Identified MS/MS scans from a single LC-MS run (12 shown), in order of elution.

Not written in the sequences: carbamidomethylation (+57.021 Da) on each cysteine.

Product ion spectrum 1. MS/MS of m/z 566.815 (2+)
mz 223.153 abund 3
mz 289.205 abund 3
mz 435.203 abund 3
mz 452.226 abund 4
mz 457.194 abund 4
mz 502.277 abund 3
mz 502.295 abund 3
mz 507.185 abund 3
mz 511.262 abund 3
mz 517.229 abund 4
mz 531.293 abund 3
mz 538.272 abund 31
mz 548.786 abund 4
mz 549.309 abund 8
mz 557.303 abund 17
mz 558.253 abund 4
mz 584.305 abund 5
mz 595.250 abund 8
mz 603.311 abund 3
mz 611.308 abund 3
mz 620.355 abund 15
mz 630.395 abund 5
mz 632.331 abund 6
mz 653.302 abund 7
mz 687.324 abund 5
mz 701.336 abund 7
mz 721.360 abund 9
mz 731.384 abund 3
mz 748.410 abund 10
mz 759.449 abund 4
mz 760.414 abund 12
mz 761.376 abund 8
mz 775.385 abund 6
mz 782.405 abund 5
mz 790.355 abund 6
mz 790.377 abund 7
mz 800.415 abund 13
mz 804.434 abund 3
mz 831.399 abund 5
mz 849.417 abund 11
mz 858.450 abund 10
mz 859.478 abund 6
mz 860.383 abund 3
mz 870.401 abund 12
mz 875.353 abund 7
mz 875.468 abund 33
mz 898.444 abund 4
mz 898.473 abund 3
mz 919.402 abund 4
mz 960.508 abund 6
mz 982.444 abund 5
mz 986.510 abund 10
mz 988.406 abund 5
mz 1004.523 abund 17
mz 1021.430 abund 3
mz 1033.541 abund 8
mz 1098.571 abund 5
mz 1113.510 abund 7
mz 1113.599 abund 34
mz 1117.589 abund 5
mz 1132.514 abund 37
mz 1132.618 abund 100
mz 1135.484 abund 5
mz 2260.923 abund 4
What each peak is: {"549.31": "y4", "620.36": "y5", "748.41": "y6", "1004.52": "y8", "584.31": "b5", "731.38": "b6", "1132.62": "parent"}
Sequence: KQQQAFLNR (high, 90%)
Precursor neutral mass: 1131.615 Da

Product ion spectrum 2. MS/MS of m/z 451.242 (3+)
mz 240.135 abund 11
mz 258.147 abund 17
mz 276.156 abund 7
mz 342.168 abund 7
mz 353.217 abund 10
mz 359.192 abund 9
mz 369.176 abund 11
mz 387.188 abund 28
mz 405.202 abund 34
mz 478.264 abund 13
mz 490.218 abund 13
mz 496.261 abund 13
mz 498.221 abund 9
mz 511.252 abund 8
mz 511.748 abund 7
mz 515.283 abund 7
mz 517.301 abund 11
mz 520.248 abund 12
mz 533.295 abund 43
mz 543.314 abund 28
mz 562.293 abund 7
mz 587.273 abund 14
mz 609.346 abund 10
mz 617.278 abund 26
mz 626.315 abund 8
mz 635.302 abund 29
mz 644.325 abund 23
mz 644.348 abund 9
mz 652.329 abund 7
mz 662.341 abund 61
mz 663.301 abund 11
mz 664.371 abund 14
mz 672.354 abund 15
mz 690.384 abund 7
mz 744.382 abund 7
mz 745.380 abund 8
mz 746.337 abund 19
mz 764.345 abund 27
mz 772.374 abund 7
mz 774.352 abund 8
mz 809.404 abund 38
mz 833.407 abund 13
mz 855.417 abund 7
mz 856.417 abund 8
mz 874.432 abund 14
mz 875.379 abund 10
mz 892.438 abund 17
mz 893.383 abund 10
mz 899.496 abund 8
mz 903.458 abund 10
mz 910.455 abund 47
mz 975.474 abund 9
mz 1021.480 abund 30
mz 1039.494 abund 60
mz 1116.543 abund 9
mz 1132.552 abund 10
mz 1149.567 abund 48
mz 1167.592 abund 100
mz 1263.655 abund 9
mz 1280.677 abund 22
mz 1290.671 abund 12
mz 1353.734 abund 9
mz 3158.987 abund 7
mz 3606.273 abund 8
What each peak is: {"276.16": "y2", "405.20": "y3", "533.30": "y4", "662.34": "y5", "809.40": "y6", "910.46": "y7", "1039.49": "y8", "520.25": "y8(2+)", "1167.59": "y9", "1280.68": "y10", "543.31": "b5", "690.38": "b6", "258.15": "y2-H2O", "387.19": "y3-H2O", "515.28": "y4-H2O", "644.33": "y5-H2O", "892.44": "y7-H2O", "1021.48": "y8-H2O", "1263.66": "y10-NH3", "359.19": "internal-KET"}
Sequence: ALKETFEKEEK (very high, 99%)
Precursor neutral mass: 1350.704 Da

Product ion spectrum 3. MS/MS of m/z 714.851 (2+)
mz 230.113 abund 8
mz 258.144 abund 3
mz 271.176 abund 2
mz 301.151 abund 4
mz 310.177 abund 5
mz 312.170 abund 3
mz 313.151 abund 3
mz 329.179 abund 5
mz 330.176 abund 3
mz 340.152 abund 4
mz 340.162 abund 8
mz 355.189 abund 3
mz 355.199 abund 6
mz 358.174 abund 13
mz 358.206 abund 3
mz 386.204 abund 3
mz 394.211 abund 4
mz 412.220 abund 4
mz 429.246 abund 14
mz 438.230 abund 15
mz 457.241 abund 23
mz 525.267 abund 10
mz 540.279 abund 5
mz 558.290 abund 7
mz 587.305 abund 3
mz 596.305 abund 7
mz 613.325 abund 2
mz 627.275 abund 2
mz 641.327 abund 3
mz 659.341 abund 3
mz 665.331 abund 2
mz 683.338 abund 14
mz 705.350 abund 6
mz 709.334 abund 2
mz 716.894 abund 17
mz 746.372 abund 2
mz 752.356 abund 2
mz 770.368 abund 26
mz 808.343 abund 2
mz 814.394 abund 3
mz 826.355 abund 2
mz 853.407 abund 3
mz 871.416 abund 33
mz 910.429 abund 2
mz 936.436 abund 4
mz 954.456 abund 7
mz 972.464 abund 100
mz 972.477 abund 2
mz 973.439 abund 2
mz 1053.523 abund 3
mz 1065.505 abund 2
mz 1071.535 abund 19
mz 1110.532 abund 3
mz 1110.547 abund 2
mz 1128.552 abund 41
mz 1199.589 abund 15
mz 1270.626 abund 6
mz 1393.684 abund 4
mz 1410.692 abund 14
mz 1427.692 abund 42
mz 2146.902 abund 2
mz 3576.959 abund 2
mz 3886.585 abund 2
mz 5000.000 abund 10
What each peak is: {"310.18": "y2", "438.23": "y3", "525.27": "y4", "596.31": "y5", "683.34": "y6", "770.37": "y7", "871.42": "y8", "972.46": "y9", "1071.54": "y10", "1128.55": "y11", "1199.59": "y12", "1270.63": "y13", "230.11": "b3", "301.15": "b4", "358.17": "b5", "457.24": "b6", "558.29": "b7", "659.34": "b8", "746.37": "b9", "665.33": "y6-H2O", "752.36": "y7-H2O", "853.41": "y8-H2O", "954.46": "y9-H2O", "1053.52": "y10-H2O", "1110.55": "y11-H2O", "340.16": "b5-H2O", "540.28": "b7-H2O", "641.33": "b8-H2O", "330.18": "a5", "429.25": "a6", "258.14": "internal-GVT"}
Sequence: TGAAGVTTSSASQYK (very high, 99%)
Precursor neutral mass: 1427.687 Da

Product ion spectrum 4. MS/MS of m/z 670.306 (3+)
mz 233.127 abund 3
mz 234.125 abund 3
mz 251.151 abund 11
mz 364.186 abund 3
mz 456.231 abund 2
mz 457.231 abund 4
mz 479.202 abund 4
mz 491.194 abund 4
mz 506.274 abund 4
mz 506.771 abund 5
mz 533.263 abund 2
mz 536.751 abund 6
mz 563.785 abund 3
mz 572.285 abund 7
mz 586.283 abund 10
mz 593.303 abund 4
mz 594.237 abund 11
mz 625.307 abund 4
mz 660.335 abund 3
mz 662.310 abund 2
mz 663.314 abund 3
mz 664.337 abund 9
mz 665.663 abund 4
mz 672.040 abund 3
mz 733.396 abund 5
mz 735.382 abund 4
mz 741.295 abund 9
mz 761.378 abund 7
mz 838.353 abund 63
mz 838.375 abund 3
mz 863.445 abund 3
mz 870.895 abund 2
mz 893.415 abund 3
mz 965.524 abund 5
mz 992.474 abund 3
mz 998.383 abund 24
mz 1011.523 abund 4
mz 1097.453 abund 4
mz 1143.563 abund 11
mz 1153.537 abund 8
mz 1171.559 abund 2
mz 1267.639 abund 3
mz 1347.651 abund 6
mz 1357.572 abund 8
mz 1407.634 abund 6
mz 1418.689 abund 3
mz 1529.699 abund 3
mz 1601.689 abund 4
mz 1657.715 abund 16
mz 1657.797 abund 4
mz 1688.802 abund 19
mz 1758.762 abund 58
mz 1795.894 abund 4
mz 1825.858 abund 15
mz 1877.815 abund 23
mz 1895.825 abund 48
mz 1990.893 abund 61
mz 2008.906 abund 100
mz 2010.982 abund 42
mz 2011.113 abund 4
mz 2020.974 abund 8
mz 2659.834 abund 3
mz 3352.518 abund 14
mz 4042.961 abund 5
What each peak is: {"479.20": "y4", "594.24": "y5", "741.30": "y6", "838.35": "y7", "998.38": "y8", "1097.45": "y9", "1357.57": "y11", "1657.72": "y14", "1758.76": "y15", "1895.83": "y16", "251.15": "b2", "1011.52": "b9", "1171.56": "b10", "586.28": "b10(2+)", "1877.82": "y16-H2O", "1143.56": "a10", "2008.91": "parent"}
Sequence: IHTGDKPYVCPFDGCSR (very high, 99%)
Precursor neutral mass: 2007.896 Da
Likely interfering peptide: GKHPAIHYDEQAAGFDVR/3 at m/z 671.00, with y5 593.30, y7 735.38, y8 863.45, b12 1347.65, y12 1407.63, b13 1418.69, y15 1688.80, y16 1825.86

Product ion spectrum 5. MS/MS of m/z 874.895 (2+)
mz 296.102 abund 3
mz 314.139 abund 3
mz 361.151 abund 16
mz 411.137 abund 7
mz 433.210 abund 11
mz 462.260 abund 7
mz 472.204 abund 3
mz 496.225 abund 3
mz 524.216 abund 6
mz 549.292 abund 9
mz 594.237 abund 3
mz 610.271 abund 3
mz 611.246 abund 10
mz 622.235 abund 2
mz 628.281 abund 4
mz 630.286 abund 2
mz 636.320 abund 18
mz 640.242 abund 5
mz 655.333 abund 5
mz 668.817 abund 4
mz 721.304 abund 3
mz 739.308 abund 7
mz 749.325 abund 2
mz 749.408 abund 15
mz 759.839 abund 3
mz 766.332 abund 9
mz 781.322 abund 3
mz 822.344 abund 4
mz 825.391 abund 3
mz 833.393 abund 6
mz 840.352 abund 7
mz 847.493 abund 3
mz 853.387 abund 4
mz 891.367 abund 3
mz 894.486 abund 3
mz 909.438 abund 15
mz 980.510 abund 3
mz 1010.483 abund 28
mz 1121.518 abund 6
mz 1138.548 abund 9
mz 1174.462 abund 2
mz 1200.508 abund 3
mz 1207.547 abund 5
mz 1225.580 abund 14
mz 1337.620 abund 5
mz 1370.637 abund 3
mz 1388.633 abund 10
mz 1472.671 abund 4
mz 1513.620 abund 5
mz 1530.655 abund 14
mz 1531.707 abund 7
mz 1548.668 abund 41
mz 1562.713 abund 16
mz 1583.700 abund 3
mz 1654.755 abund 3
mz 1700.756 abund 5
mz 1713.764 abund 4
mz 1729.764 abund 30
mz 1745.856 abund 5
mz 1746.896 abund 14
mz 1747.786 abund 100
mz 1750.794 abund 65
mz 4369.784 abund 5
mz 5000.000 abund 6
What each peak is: {"462.26": "y4", "549.29": "y5", "636.32": "y6", "749.41": "y7", "909.44": "y8", "1010.48": "y9", "1138.55": "y10", "1225.58": "y11", "1388.63": "y12", "1548.67": "y13", "361.15": "b3", "524.22": "b4", "611.25": "b5", "739.31": "b6", "840.35": "b7", "1200.51": "b10", "1121.52": "y10-NH3", "1207.55": "y11-H2O", "1370.64": "y12-H2O", "1530.66": "y13-H2O", "766.33": "y13-NH3(2+)", "721.30": "b6-H2O", "822.34": "b7-H2O", "496.23": "a4", "411.14": "internal-CYS"}
Sequence: SLCYSQTCLSSSEVK (very high, 99%)
Precursor neutral mass: 1747.775 Da

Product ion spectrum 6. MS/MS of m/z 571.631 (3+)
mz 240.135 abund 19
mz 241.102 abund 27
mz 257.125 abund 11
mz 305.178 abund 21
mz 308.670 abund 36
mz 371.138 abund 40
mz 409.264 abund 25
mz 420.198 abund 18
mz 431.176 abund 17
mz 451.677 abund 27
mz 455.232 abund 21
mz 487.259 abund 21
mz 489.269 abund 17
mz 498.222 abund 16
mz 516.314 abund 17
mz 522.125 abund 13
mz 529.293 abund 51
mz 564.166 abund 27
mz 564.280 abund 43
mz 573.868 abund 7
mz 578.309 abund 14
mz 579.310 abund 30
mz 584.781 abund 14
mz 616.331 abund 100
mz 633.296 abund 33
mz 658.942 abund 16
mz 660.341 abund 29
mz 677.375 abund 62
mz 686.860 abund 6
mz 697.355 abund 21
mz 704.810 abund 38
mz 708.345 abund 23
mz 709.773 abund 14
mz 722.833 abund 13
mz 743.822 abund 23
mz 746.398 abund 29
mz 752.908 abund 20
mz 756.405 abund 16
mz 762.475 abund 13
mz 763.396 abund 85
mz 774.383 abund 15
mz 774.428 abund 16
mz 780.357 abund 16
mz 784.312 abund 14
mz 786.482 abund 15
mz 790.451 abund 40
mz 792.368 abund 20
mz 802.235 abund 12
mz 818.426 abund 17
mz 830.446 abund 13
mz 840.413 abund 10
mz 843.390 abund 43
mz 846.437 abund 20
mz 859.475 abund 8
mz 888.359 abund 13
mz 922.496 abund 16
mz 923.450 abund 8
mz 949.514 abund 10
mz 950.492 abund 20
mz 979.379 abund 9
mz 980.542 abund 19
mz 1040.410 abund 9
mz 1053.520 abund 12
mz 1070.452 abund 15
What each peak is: {"529.29": "y5", "616.33": "y6", "308.67": "y6(2+)", "763.40": "y7", "578.31": "b5", "677.38": "b6", "790.45": "b7", "950.49": "b8", "660.34": "b6-NH3", "922.50": "a8"}
Sequence: NNLHVVLCFSPVGEK (high, 90%)
Precursor neutral mass: 1711.871 Da

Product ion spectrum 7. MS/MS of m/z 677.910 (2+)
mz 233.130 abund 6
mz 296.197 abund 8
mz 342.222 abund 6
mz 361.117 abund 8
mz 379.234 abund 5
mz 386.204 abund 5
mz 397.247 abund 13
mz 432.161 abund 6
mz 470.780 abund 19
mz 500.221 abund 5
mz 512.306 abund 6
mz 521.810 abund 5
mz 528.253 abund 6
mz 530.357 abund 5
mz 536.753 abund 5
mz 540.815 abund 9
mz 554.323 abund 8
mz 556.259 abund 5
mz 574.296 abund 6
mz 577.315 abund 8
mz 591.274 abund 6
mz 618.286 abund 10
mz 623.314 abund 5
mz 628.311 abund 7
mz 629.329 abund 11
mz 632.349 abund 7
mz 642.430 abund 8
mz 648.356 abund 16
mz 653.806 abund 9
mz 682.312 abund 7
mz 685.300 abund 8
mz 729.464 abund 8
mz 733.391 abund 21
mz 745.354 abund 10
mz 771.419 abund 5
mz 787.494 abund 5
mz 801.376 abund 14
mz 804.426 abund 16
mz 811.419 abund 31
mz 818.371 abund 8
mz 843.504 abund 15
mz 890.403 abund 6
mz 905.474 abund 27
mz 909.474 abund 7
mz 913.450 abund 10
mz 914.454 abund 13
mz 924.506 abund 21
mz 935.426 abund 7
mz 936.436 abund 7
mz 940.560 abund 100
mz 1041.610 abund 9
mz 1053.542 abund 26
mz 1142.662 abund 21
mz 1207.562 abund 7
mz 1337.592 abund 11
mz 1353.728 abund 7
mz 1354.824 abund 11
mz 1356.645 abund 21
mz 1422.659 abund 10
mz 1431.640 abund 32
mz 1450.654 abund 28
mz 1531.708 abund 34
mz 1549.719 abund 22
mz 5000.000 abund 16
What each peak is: {"642.43": "y6", "729.46": "y7", "843.50": "y9", "940.56": "y10", "470.78": "y10(2+)", "1041.61": "y11", "1142.66": "y12", "512.31": "b5", "296.20": "b3-H2O", "397.25": "b4-H2O"}
Sequence: VLTTPGGSLLLAGR (high, 90%)
Precursor neutral mass: 1353.805 Da

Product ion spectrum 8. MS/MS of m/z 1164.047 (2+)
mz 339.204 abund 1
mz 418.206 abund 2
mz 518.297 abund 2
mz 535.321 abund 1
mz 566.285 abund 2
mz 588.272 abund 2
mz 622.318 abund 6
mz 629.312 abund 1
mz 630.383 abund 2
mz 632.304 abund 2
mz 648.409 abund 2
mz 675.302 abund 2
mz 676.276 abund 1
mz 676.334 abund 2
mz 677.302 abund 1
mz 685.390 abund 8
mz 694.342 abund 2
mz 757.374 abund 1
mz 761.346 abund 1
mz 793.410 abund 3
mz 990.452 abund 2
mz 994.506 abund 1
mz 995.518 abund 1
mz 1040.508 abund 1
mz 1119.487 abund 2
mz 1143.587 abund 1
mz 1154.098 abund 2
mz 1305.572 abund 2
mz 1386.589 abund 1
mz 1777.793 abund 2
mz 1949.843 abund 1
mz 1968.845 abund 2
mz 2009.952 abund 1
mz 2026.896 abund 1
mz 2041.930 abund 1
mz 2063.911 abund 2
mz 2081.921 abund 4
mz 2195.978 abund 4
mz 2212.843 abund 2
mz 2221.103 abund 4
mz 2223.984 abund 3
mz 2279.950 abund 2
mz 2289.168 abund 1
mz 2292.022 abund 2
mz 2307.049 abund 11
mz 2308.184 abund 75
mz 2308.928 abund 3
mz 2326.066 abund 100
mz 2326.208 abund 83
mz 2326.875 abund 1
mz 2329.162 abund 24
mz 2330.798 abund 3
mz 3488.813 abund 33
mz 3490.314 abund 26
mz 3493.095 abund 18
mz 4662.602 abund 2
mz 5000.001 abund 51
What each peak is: {"418.21": "y3", "632.30": "y5", "761.35": "y6", "990.45": "y8", "1119.49": "y9", "1305.57": "y10", "566.29": "b5", "694.34": "b6", "793.41": "b7", "676.33": "b6-H2O"}
Sequence: STLYTQVTQWETQEDVNER (high, 90%)
Precursor neutral mass: 2326.079 Da
Likely interfering peptide: QPIPVLPTVHYNMGGVPTNYK/2 at m/z 1163.11, with b3 339.20, b5 535.32, y5 622.32, b6 648.41

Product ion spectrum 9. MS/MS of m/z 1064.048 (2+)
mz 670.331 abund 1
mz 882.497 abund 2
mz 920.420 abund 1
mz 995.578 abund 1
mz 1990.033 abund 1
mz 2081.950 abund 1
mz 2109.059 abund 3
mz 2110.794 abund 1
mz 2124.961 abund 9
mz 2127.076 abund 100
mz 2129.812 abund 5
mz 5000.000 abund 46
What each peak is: {"882.50": "y7", "995.58": "y8", "1990.03": "y17", "670.33": "b6", "920.42": "b8", "2127.08": "parent"}
Sequence: HQSGLFSYPDLPHFNVIR (high, 90%)
Precursor neutral mass: 2126.081 Da

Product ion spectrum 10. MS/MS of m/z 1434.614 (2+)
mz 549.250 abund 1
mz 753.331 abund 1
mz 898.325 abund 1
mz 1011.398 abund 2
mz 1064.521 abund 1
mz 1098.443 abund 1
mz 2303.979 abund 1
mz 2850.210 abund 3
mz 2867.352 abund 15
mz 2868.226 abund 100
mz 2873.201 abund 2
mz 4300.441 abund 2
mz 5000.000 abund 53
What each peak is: {"549.25": "y4", "753.33": "y6", "1064.52": "y9", "898.33": "b8", "1011.40": "b9", "1098.44": "b10", "2868.23": "parent"}
Sequence: YGDLDSSCISYGPCQTPTLGFCVDR (high, 90%)
Precursor neutral mass: 2867.213 Da

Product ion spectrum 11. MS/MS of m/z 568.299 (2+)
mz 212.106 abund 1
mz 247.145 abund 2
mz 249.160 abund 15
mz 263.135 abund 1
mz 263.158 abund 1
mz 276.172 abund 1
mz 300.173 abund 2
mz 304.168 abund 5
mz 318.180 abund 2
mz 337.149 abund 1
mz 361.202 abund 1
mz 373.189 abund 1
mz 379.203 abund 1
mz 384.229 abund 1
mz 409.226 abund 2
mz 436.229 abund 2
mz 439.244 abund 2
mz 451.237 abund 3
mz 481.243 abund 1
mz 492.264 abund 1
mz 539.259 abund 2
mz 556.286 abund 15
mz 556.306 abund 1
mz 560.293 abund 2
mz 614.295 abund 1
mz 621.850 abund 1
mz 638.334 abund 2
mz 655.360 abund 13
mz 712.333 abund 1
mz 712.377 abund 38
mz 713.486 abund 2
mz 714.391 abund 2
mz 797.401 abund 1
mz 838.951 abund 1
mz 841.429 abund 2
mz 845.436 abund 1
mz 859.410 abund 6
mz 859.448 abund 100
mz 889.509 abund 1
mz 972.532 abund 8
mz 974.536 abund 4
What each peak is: {"409.23": "y3", "556.29": "y4", "655.36": "y5", "712.38": "y6", "859.45": "y7", "972.53": "y8", "481.24": "b4", "539.26": "y4-NH3", "638.33": "y5-NH3", "841.43": "y7-H2O", "249.16": "a2", "247.15": "internal-VF", "304.17": "internal-FGV", "318.18": "internal-IFG", "451.24": "internal-FGVF"}
Sequence: YIFGVFFSR (very high, 99%)
Precursor neutral mass: 1134.583 Da

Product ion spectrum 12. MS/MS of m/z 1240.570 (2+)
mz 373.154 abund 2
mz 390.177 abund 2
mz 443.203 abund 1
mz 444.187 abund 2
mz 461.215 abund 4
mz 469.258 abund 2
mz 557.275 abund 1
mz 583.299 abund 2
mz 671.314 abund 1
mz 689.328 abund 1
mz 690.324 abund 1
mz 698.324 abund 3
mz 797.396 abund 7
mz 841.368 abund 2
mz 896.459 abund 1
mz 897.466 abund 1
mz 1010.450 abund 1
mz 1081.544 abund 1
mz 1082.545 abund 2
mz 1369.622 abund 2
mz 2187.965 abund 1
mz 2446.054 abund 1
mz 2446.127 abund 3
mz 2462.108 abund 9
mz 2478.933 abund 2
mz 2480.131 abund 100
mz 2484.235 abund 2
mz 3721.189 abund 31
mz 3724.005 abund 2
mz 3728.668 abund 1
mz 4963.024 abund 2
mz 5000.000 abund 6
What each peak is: {"469.26": "y3", "583.30": "y4", "698.32": "y5", "797.40": "y6", "896.46": "y7", "1081.54": "y9", "1369.62": "y11", "1010.45": "y17(2+)", "390.18": "b3", "461.22": "b4", "689.33": "b6", "2187.97": "y19-NH3", "373.15": "b3-NH3", "443.20": "b4-H2O", "444.19": "b4-NH3", "557.28": "b5-NH3", "671.31": "b6-H2O", "2480.13": "parent", "897.47": "y7 iso1"}
Sequence: QFNAIDSTFSQCANVVDNFFR (very high, 99%)
Precursor neutral mass: 2479.125 Da

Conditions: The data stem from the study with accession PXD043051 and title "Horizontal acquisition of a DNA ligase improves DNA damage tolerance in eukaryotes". Sample source (organism): Adineta vaga. Sample conditions: material: whole animal soluble protein extract. Cleaved with trypsin. Instrument of acquisition: timsTOF Pro.